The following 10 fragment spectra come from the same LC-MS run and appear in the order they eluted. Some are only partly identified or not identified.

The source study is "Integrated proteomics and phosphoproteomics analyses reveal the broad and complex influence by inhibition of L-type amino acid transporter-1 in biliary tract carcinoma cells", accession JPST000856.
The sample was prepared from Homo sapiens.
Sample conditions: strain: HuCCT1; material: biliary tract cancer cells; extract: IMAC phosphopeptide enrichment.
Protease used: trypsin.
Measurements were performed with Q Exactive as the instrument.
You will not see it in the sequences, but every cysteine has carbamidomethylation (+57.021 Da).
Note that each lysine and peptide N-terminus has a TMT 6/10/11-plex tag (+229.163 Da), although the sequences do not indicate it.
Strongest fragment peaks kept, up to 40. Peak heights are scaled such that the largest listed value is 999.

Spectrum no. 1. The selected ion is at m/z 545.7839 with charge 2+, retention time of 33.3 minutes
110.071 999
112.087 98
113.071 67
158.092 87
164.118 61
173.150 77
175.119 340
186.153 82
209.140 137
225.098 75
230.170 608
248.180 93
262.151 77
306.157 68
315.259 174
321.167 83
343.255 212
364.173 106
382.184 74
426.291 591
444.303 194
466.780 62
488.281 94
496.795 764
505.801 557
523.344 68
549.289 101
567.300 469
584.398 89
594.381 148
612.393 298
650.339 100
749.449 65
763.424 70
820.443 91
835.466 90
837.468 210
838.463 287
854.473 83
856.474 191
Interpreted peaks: 175.119 y1+ +R; 262.151 y2+ +S; 567.300 y5+ +PAH; 343.255 b1+ +L; 158.092 y1-NH3+; 382.184 y3-NH3+; 549.289 y5-H2O+; 650.339 y6-H3PO4+; 426.291 b2-H3PO4+; 523.344 b3-H3PO4+; 594.381 b4-H3PO4+; 315.259 a1+; 496.795 precursor-H3PO4++; 225.098 internal HS; 306.157 internal PAH; 110.071 immonium H; 112.087 immonium R-NH3; 230.170 tag ion
Proposed peptide: LT[Phospho]PAHSR
Probability correct: 98%

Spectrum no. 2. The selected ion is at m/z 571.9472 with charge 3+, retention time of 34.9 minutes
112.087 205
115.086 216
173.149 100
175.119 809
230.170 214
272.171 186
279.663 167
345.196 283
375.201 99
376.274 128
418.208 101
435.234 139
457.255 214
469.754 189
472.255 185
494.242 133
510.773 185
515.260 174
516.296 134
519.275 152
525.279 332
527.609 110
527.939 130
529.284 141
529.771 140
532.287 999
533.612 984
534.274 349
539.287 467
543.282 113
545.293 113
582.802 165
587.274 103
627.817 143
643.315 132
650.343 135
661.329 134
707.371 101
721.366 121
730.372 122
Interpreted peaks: 175.119 y1+ +R; 435.234 y3+ +PY; 532.287 y4+ +P; 661.329 y5+ +E; 345.196 b1+ +D; 279.663 b3++ +GR; 418.208 y3-NH3+; 515.260 y4-NH3+; 643.315 y5-H2O+; 529.771 y9-H3PO4++; 721.366 b11-H3PO4++; 539.287 precursor-H3PO4+++; 112.087 immonium R-NH3; 230.170 tag ion
Proposed peptide: DGRS[Phospho]ATREPPYR
Probability correct: 60%
Next best: DGRSAT[Phospho]REPPYR, probability 40%
The peaks do not settle the modification site.

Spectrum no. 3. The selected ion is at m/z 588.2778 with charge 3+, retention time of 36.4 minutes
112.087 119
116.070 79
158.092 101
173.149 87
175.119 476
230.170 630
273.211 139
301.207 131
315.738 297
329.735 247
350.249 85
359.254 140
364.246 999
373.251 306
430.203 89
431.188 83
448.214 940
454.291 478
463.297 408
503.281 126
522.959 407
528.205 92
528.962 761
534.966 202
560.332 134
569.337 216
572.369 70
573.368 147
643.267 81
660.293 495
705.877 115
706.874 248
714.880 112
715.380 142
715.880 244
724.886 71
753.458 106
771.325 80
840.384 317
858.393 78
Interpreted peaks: 175.119 y1+ +R; 448.214 y4+ +GSE; 660.293 y6+ +PD; 301.207 b1+ +A; 329.735 b2++ +K; 158.092 y1-NH3+; 430.203 y4-H2O+; 431.188 y4-NH3+; 643.267 y6-NH3+; 840.384 y8-H3PO4+; 364.246 b3-H3PO4++; 503.281 b5-H3PO4++; 273.211 a1+; 112.087 immonium R-NH3; 230.170 tag ion
Proposed peptide: AKS[Phospho]PT[Phospho]PDGSER
Probability correct: 99%

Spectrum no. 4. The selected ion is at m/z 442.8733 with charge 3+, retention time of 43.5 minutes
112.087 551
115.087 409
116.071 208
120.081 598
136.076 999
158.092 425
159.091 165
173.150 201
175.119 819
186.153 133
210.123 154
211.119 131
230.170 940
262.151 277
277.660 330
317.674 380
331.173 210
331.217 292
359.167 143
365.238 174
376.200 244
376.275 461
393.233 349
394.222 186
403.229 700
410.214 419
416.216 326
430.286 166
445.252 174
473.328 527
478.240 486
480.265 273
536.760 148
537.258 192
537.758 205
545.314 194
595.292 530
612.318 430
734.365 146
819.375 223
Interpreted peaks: 175.119 y1+ +R; 262.151 y2+ +S; 393.233 b1+ +Y; 480.265 b2+ +S; 595.292 b3+ +D; 376.200 b4++ +R; 158.092 y1-NH3+; 331.173 y3-H3PO4+; 478.240 y4-H3PO4+; 317.674 y5-H3PO4++; 734.365 b4-NH3+; 365.238 a1+; 410.214 precursor-H3PO4+++; 359.167 internal SDR; 112.087 immonium R-NH3; 120.081 immonium F; 136.076 immonium Y; 230.170 tag ion
Proposed peptide: YSDRFS[Phospho]SR
Probability correct: 75%
Next best: YSDRFSS[Phospho]R, probability 25%
The peaks do not settle the modification site.

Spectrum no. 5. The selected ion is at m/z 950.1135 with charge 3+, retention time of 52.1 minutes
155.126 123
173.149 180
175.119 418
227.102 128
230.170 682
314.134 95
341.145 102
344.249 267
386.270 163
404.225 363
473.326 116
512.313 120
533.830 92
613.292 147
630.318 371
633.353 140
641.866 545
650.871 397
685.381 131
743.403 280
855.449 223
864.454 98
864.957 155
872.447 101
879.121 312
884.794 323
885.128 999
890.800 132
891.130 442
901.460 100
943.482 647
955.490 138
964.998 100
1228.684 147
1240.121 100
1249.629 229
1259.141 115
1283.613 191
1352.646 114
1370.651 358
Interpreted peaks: 175.119 y1+ +R; 404.225 y4+ +SAA; 630.318 y6+ +PE; 743.403 y7+ +L; 872.447 y8+ +E; 943.482 y9+ +A; 1283.613 y13+; 386.270 b1+ +R; 613.292 y6-NH3+; 1352.646 y14-H3PO4+; 512.313 b3-H3PO4+; 650.871 b8-H3PO4++; 314.134 internal PES; 341.145 internal PGAD; 230.170 tag ion
Proposed peptide: RGS[Phospho]QKSTDS[Phospho]PGADAELPESAAR
Probability correct: 50%
Next best: RGSQKS[Phospho]TDS[Phospho]PGADAELPESAAR, probability 20%; RGSQKST[Phospho]DS[Phospho]PGADAELPESAAR, probability 15%
The peaks do not settle the modification site.

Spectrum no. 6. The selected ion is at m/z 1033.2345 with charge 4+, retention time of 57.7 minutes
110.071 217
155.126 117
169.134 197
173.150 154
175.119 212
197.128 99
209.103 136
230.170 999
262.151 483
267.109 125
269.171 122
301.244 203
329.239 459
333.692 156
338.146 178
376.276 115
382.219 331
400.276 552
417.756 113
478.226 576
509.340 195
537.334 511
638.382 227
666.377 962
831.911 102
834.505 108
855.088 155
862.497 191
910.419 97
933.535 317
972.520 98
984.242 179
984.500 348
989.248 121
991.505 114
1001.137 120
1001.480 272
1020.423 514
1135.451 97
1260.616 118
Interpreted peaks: 175.119 y1+ +R; 262.151 y2+ +S; 478.226 y4+ +SE; 329.239 b1+ +V; 400.276 b2+ +A; 537.334 b3+ +H; 269.171 b3++; 666.377 b4+ +E; 333.692 b4++; 382.219 b5++ +P; 862.497 b6+ +V; 933.535 b7+ +A; 1020.423 y10-H3PO4+; 1135.451 y11-H3PO4+; 831.911 y14-H3PO4++; 301.244 a1+; 509.340 a3+; 638.382 a4+; 834.505 a6+; 169.134 internal PV-CO; 197.128 internal PV; 209.103 internal AH; 267.109 internal HE; 338.146 internal AHE; 110.071 immonium H; 230.170 tag ion
Proposed peptide: VAHEPVAPPEDKES[Phospho]ESEAKVDGETAS[Phospho]DSESR
Probability correct: 30%
Next best: VAHEPVAPPEDKESES[Phospho]EAKVDGETAS[Phospho]DSESR, probability 25%; VAHEPVAPPEDKES[Phospho]ESEAKVDGET[Phospho]ASDSESR, probability 20%; VAHEPVAPPEDKESES[Phospho]EAKVDGET[Phospho]ASDSESR, probability 15%
The peaks do not settle the modification site.

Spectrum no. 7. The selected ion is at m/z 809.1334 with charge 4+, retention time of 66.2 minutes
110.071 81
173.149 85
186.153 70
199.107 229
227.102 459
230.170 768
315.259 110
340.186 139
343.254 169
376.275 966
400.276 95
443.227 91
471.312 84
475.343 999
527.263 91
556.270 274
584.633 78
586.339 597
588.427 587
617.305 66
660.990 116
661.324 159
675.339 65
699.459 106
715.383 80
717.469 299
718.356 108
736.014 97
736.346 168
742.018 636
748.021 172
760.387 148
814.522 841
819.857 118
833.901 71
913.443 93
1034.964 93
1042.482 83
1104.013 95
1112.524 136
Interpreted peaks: 376.275 y1+ +K; 475.343 y2+ +V; 588.427 y3+ +I; 717.469 y4+ +E; 814.522 y5+ +P; 584.633 y14+++; 343.254 b1+ +L; 400.276 b2+ +G; 471.312 b3+ +A; 586.339 b4+ +D; 715.383 b5+ +E; 699.459 y4-H2O+; 913.443 b7-H3PO4+; 1042.482 b8-H3PO4+; 315.259 a1+; 199.107 internal PE-CO; 227.102 internal PE; 340.186 internal PEI; 230.170 tag ion
Proposed peptide: LGADES[Phospho]EEEGRRGS[Phospho]LSNAGDPEIVK
Probability correct: 50%
Next best: LGADES[Phospho]EEEGRRGSLS[Phospho]NAGDPEIVK, probability 45%
The peaks do not settle the modification site.

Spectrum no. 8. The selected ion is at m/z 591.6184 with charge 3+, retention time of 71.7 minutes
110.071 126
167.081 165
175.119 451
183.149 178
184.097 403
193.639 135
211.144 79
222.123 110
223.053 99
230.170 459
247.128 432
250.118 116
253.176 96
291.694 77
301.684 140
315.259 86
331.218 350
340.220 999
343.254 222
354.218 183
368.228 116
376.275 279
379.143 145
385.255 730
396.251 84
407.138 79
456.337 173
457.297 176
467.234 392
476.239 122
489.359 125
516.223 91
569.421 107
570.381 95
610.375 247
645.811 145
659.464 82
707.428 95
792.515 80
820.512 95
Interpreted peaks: 175.119 y1+ +R; 385.255 y3+ +PL; 193.639 b1++ +R; 516.223 b6++; 368.228 y3-NH3+; 301.684 b3-H3PO4++; 467.234 b6-H3PO4++; 645.811 b9-H3PO4++; 230.170 tag ion
Proposed peptide: RFS[Phospho]SEDLEDPLR
Probability correct: 85%
Next best: RFSS[Phospho]EDLEDPLR, probability 5%
The peaks do not settle the modification site.

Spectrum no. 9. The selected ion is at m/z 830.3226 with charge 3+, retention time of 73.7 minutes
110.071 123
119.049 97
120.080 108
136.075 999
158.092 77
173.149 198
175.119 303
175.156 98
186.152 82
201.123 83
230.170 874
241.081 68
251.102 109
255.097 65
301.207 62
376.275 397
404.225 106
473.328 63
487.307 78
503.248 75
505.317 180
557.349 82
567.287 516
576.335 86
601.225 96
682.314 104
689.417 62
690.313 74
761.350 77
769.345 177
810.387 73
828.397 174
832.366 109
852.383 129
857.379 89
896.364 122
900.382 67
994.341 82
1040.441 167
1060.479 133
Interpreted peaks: 175.119 y1+ +R; 404.225 y4+ +GTA; 567.287 y5+ +Y; 682.314 y6+ +D; 769.345 y7+ +S; 900.382 y8+ +M; 601.225 b3+ +S[Phospho]M[Oxidation]G; 994.341 b6+ +YDD; 158.092 y1-NH3+; 1040.441 y10-CH4SO+; 503.248 b3-H3PO4+; 896.364 b6-H3PO4+; 136.075 immonium Y; 230.170 tag ion
Proposed peptide: S[Phospho]M[Oxidation]GYDDLDYGM[Oxidation]MSDYGTAR
Probability correct: 85%

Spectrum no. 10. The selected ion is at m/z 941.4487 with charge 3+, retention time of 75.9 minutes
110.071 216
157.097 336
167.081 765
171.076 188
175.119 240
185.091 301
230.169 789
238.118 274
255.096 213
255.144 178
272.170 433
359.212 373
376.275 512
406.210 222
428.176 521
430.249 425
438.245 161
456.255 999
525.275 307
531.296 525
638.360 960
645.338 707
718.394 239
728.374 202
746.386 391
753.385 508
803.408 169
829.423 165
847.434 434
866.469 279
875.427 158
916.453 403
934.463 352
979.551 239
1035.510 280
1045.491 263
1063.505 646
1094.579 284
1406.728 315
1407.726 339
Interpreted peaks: 175.119 y1+ +R; 272.170 y2+ +P; 456.255 y4+ +PS; 359.212 b1+ +E; 430.249 b2+ +A; 531.296 b3+ +T; 645.338 b4+ +N; 746.386 b5+ +T; 847.434 b6+ +T; 934.463 b7+ +S; 1063.505 b8+ +E; 255.144 y2-NH3+; 438.245 y4-H2O+; 525.275 y5-H3PO4+; 638.360 y6-H3PO4+; 753.385 y7-H3PO4+; 866.469 y8-H3PO4+; 979.551 y9-H3PO4+; 1094.579 y10-H3PO4+; 1406.728 y13-H3PO4+; 728.374 b5-H2O+; 829.423 b6-H2O+; 916.453 b7-H2O+; 1045.491 b8-H2O+; 718.394 a5+; 1035.510 a8+; 157.097 internal PS-CO; 167.081 internal PS-H2O; 185.091 internal PS; 428.176 internal PSQD; 230.169 tag ion; 1407.726 y13-H3PO4+ M+1
Proposed peptide: EATNTTSEPSAPSQDLLDLS[Phospho]PSPR
Probability correct: 90%
Next best: EATNTTSEPSAPSQDLLDLSPS[Phospho]PR, probability 10%
The peaks do not settle the modification site.